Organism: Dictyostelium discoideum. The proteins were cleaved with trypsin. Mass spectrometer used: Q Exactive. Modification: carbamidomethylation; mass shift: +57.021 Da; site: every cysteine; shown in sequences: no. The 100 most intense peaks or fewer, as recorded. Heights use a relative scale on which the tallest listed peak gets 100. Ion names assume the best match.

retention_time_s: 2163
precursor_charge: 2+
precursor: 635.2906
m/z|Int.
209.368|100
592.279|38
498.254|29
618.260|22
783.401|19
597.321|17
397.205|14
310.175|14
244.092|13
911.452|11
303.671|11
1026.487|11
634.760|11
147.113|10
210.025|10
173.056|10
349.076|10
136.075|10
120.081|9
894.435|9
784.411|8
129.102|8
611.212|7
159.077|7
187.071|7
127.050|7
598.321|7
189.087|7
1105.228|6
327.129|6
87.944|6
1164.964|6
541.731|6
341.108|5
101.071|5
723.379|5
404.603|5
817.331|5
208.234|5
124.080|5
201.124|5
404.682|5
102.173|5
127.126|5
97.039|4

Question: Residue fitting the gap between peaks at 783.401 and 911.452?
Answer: The spacing comes out at 128.051. That corresponds to glutamine (Q), residue mass 128.059.

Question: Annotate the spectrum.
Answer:
| m/z | ion |
|---|---|
| 147.113 | y1 +K |
| 310.175 | y2 +Y |
| 397.205 | y3 +S |
| 498.254 | y4 +T |
| 597.321 | y5 +V |
| 783.401 | y6 +W |
| 911.452 | y7 +Q |
| 1026.487 | y8 +D |
| 173.056 | b2 +GD |
| 244.092 | b3 +A |
| 129.102 | y1-H2O |
| 894.435 | y7-NH3 |
| 341.108 | b4-H2O |
| 101.071 | imm. Q |
| 136.075 | imm. Y |
| 598.321 | y5 isotope |
| 784.411 | y6 isotope |

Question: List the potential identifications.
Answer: GDADQWVTSYK
Posterior probability: 99%